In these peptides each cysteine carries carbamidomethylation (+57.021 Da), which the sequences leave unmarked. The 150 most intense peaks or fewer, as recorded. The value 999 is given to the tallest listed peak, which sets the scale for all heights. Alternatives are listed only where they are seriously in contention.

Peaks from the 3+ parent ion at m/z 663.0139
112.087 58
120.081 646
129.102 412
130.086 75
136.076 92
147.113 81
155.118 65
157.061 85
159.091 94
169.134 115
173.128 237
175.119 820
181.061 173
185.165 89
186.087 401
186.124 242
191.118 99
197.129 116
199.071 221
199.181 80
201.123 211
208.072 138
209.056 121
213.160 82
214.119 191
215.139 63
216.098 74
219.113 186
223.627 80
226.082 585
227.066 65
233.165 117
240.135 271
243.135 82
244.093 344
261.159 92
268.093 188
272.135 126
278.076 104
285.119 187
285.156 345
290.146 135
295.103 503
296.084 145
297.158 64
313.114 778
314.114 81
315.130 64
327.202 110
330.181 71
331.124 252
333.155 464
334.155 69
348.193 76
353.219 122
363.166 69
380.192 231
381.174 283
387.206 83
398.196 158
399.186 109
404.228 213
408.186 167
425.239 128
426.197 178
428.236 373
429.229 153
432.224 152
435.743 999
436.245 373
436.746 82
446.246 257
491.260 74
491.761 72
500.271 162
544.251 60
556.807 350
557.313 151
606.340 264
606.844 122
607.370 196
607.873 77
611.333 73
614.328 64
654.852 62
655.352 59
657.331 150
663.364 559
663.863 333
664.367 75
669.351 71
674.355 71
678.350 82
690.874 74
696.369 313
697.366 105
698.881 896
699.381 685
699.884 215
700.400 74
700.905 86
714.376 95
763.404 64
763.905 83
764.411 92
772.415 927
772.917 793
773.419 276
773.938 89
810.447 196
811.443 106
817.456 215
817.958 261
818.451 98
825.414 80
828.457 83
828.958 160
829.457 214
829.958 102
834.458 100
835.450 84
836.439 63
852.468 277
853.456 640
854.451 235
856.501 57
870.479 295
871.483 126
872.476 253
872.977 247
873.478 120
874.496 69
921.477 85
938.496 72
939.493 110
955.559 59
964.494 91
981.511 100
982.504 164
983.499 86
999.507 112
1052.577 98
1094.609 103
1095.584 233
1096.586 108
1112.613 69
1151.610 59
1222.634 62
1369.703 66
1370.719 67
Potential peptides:
- ENSLFANVLEPVLDRDR - very strong
Mods: none
Precursor mass error: +1.4 ppm
Share of listed intensity explained: 67%
Bond coverage: 11 of 16
Observed mass: 1986.020 Da
Order taken from the database: E1-N2, A6-N7, L9-E10, P11-V12, L13-D14
Peaks accounted for: y(7)++ (435.74); y(13)++ (772.42); y(12)++ (698.88); y(1) (175.12); y(13)++ isotope (772.92); b(3)-H2O (313.11); y(12)++ isotope (699.38); immonium F (120.08); y(7)-NH3 (853.46); b(2)-H2O (226.08); internal FAN (333.16); internal AN (186.09); y(7)++ isotope (436.25); y(3)-H2O (428.24); y(9)++ (556.81); internal ANV (285.16); b(2) (244.09); internal PVLDRD (696.37); y(7) (870.48); y(7)-H2O (852.47); y(13)++ 2nd isotope (773.42); y(10)++ (606.34); y(3) (446.25); y(15)++ (872.48); b(3) (331.12); y(15)++ isotope (872.98); internal NV-CO (186.12); internal SL-CO (173.13); y(9)-NH3 (1095.58); y(12)++ 2nd isotope (699.88); y(14)++ isotope (829.46); internal SL (201.12); internal NV (214.12); internal FA (219.11); b(4)-H2O (426.20); y(8)-NH3 (982.50); y(14)++ (828.96); internal FANV (432.22); y(9)++ isotope (557.31); precursor-NH3+++ (657.33); y(2) (290.15); internal PVLD (425.24); y(2)-H2O (272.14); y(7) isotope (871.48); y(10)++ isotope (606.84); y(15)++ 2nd isotope (873.48); internal LF-CO (233.17); internal PV (197.13); internal PV-CO (169.13); internal NVL (327.20); y(9)-NH3 isotope (1096.59); internal PVLDRD isotope (697.37); y(14)++ 2nd isotope (829.96); y(8)-H2O (981.51); internal FA-CO (191.12); y(13)-NH3++ isotope (764.41); internal LF (261.16); internal VL-CO (185.17); y(8)-NH3 isotope (983.50); y(13)-NH3++ (763.91); internal LE (243.14); y(7)++ 2nd isotope (436.75); internal VL (213.16); b(3)-H2O isotope (314.11); y(3)++ (223.63); internal SLF (348.19); y(8)-H2O++ (491.26); a(2) (216.10); y(8)-H2O++ isotope (491.76); y(5) (674.36); internal SLF-H2O (330.18); y(9) (1112.61); b(2)-NH3 (227.07); y(13)-H2O++ (763.40); internal LE-CO (215.14); y(11)-NH3++ (654.85); y(4)-NH3 (544.25); y(11)-NH3++ isotope (655.35); immonium R-NH3 (112.09)

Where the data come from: Recorded for this sample: run type: standard. The fragmentation method was HCD. The sample consists of synthetic peptides.